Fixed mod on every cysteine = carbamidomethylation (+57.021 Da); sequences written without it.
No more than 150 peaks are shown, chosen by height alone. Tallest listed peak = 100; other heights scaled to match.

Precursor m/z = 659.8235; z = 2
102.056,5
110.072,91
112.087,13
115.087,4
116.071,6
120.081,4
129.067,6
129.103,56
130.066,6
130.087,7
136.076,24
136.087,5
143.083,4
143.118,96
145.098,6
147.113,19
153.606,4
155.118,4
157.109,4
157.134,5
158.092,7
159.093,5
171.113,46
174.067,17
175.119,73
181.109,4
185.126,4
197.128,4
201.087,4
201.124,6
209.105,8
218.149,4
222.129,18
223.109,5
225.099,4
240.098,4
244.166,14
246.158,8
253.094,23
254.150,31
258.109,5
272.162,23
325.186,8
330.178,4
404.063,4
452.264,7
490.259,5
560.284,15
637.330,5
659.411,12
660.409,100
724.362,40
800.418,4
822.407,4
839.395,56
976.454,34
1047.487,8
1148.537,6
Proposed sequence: AVTAHDSFSVER
Estimated confidence: confident
Molecular formula: C56H87N17O20
Calculated monoisotopic mass: 1317.6313 Da
Precursor error: +0.8 ppm
Matched intensity: 62%
Bonds covered: 8 of 11
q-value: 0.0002
Protein match: Ribose 5-phosphate isomerase (SMACR_07349, A0A8S8ZR14)
Residues: 97-108
Taxon: Sordaria macrospora
Ions assigned:
* 102.056 = E immonium
* 110.072 = H immonium
* 112.087 = R-NH3 immonium
* 120.081 = F immonium
* 143.118 = a2
* 157.109 = y1-H2O
* 158.092 = y1-NH3
* 171.113 = b2
* 175.119 = y1
* 181.109 = int. AH-CO
* 201.124 = int. VT
* 209.105 = int. AH
* 225.099 = int. HD-CO
* 244.166 = a3
* 253.094 = int. HD
* 254.150 = b3-H2O
* 272.162 = b3
* 325.186 = b4-H2O
* 490.259 = y4
* 637.330 = y5
* 724.362 = y6
* 839.395 = y7
* 976.454 = y8
* 1047.487 = y9
* 1148.537 = y10

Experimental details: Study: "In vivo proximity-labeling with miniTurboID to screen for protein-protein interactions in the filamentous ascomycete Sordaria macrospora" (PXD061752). Organism: Sordaria macrospora. Mycelium grown 3 days in BMM, biotin pulse; lysis, Strep-Tactin affinity capture of biotinylated proteins, SDS-PAGE, in-gel trypsin digestion, C18 StageTips; nanoLC C18 on Q Exactive HF, data-dependent top10 HCD; MaxQuant LFQ. Cleaved with trypsin. Instrument | Q Exactive HF. Fragment m/z values are singly charged equivalents where a charge could be assigned, and as recorded otherwise.